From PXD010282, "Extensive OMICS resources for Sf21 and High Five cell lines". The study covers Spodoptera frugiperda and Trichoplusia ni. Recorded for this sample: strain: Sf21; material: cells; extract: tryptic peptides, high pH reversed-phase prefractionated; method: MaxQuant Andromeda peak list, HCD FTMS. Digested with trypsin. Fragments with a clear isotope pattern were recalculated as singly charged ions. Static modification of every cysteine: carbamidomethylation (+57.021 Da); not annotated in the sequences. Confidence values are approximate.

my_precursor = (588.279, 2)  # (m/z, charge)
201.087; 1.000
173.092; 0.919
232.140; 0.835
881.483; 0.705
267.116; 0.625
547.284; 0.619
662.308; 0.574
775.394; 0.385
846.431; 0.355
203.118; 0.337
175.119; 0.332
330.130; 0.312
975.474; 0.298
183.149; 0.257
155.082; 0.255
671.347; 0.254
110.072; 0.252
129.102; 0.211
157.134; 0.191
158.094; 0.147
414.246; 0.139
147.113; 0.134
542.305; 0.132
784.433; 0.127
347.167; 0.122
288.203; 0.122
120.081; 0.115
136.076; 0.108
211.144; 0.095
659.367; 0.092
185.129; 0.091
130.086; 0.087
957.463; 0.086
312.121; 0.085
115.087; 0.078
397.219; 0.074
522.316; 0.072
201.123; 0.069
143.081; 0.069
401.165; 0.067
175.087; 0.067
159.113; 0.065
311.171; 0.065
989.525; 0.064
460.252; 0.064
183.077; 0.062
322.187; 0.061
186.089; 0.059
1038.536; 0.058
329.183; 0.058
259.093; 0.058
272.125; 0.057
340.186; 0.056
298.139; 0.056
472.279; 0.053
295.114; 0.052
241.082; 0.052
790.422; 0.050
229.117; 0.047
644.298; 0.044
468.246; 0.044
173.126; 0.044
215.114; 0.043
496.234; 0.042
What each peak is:
157.134: AL-CO internal
158.094: y1-NH3
173.092: a2
173.126: SL-CO internal
175.119: y1
183.077: b2-H2O
185.129: AL internal
201.087: b2
201.123: SL internal
215.114: y2-NH3
229.117: LD internal
232.140: y2
241.082: EE-H2O internal
259.093: EE internal
312.121: b3-H2O
330.130: b3
347.167: y3
401.165: b4
460.252: y4
547.284: y5
644.298: y6-H2O
662.308: y6
775.394: y7
846.431: y8
957.463: y9-H2O
975.474: y9
Putative peptide: AEEALDSLDGR
Confidence: almost certain
Molecular formula: C47H78N14O21
Explained intensity: 57%
Bond coverage: 9 of 10
Specificity: one end was not made by the enzyme
Order not shown by the fragments: A1-E2